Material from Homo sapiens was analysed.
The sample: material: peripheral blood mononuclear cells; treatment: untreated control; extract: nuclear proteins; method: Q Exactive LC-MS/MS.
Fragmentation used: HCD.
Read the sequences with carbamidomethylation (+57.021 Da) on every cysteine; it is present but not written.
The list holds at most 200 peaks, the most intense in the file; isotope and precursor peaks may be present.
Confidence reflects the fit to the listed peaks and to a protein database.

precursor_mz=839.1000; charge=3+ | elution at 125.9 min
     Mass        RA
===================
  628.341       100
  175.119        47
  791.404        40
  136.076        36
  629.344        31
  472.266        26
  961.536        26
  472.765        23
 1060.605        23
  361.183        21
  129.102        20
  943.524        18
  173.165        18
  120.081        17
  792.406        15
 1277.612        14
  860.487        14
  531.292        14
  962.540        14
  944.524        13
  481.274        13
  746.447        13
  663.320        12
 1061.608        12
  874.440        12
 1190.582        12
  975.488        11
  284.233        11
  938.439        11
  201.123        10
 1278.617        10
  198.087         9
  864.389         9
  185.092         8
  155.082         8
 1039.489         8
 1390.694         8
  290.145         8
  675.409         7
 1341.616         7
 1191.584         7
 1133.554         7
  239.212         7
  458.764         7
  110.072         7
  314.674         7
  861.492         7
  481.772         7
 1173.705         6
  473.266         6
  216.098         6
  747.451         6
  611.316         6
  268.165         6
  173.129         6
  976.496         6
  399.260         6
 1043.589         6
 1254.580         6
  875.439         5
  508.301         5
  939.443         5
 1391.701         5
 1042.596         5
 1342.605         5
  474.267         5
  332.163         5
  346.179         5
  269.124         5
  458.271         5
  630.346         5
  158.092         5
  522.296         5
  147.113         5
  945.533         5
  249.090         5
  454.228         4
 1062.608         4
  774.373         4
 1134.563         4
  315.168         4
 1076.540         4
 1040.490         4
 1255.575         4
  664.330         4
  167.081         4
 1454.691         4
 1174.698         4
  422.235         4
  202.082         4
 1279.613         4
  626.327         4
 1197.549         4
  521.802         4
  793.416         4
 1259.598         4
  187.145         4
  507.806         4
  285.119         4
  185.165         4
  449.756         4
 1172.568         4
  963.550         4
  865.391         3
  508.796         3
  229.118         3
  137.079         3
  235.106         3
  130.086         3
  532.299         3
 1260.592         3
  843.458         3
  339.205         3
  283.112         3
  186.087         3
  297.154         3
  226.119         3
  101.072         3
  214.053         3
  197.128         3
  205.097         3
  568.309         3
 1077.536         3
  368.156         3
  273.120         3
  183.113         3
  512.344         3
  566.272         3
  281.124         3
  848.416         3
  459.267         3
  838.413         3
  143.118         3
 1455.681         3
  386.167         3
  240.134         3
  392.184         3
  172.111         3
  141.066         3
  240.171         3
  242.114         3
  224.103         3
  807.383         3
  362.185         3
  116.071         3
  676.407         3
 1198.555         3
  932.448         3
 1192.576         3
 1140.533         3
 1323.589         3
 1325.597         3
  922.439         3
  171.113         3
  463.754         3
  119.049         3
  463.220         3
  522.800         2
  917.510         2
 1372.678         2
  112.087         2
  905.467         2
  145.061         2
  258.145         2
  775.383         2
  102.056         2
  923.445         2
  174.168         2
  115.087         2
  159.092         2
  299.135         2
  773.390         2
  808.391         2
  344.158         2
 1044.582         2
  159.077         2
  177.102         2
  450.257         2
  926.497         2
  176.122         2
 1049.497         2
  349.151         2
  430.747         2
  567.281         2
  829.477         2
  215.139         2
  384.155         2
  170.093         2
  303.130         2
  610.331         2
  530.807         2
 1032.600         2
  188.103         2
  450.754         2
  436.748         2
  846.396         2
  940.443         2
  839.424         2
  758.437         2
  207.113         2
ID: RKDLYANTVLSGGTTM(ox)YPGIADR
Confidence: 90%
Mods: oxidation on M16 | Elemental formula: C108H175N31O36S | Theoretical neutral mass: 2514.2537 Da | Precursor error: +9.7 ppm | Explained intensity: 46% | Cleavages seen: 13 of 22 | Measured neutral mass: 2514.278 Da
Annotated peaks: 628.341 = y_6 | 175.119 = y_1 | 791.404 = y_7 | 136.076 = Y immonium | 629.344 = y_6 13C | 361.183 = y_3 | 792.406 = y_7 13C | 1277.612 = y_13-CH4SO | 531.292 = y_5 | 874.440 = y_8-CH4SO | 1190.582 = y_12-CH4SO | 975.488 = y_9-CH4SO | 938.439 = y_8 | 1278.617 = y_13-CH4SO 13C | 198.087 = int(GGT-H2O) | 1039.489 = y_9 | 1390.694 = y_14-CH4SO | 290.145 = y_2 | 1341.616 = y_13 | 1191.584 = y_12-CH4SO 13C | 1133.554 = y_11-CH4SO | 314.674 = y_6++ | 216.098 = int(GGT) | 611.316 = y_6-NH3 | 268.165 = int(PGI) | 976.496 = y_9-CH4SO 13C | 1254.580 = y_12 | 875.439 = y_8-CH4SO 13C | 939.443 = y_8 13C | 1391.701 = y_14-CH4SO 13C | 630.346 = y_6 13C2 | 158.092 = y_1-NH3 | 454.228 = int(PGIAD) | 774.373 = y_7-NH3 | 1134.563 = y_11-CH4SO 13C | 315.168 = int(NTV) | 1076.540 = y_10-CH4SO | 1040.490 = y_9 13C | 1255.575 = y_12 13C | 1454.691 = y_14 | 202.082 = int(SGG) | 1279.613 = y_13-CH4SO 13C2 | 1197.549 = y_11 | 793.416 = y_7 13C2 | 137.079 = Y immonium 13C | 532.299 = y_5 13C | 339.205 = int(PGIA) | 297.154 = int(NTV-H2O) | 1077.536 = y_10-CH4SO 13C | 273.120 = y_2-NH3 | 240.134 = int(LSG-H2O) | 392.184 = int(DLY) | 362.185 = y_3 13C | 1198.555 = y_11 13C | 1140.533 = y_10 | 1323.589 = y_13-H2O | 463.220 = int(DLYA) | 112.087 = R-NH3 immonium | 258.145 = int(LSG) | 775.383 = y_7-NH3 13C | 773.390 = y_7-H2O | 344.158 = y_3-NH3 | 176.122 = y_1 13C | 349.151 = int(YAN) | 303.130 = int(SGGT) | 610.331 = y_6-H2O | 940.443 = y_8 13C2